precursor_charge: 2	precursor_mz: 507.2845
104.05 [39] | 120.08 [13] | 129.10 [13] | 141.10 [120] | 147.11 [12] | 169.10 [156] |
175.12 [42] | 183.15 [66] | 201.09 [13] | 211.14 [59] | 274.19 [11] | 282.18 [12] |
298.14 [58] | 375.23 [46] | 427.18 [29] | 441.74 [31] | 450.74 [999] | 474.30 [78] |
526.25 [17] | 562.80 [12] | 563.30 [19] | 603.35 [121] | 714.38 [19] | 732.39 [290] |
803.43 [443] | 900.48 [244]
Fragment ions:
| m/z | ion |
|---|---|
| 175.12 | y1 +R |
| 274.19 | y2 +V |
| 375.23 | y3 +T |
| 474.30 | y4 +V |
| 603.35 | y5 +E |
| 732.39 | y6 +E |
| 803.43 | y7 +A |
| 900.48 | y8 +P |
| 450.74 | y8 2+ |
| 211.14 | b2 +IP |
| 282.18 | b3 +A |
| 714.38 | y6-H2O |
| 441.74 | y8-H2O 2+ |
| 183.15 | a2 |
| 141.10 | int. PA-CO |
| 169.10 | int. PA |
| 201.09 | int. AE |
| 298.14 | int. PAE |
| 427.18 | int. PAEE |
| 526.25 | int. PAEEV |
Rank 1: IPAEEVTVR
Match confidence: high
Modifications: none
Elemental formula: C44H76N12O15
Monoisotopic mass: 1012.5553 Da
Mass error: -0.9 ppm
Explained intensity: 96%
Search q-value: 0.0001
Measured neutral mass: 1012.554 Da

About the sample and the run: Digestion enzyme: trypsin. Instrument = Orbitrap Exploris 480; fragmentation = HCD.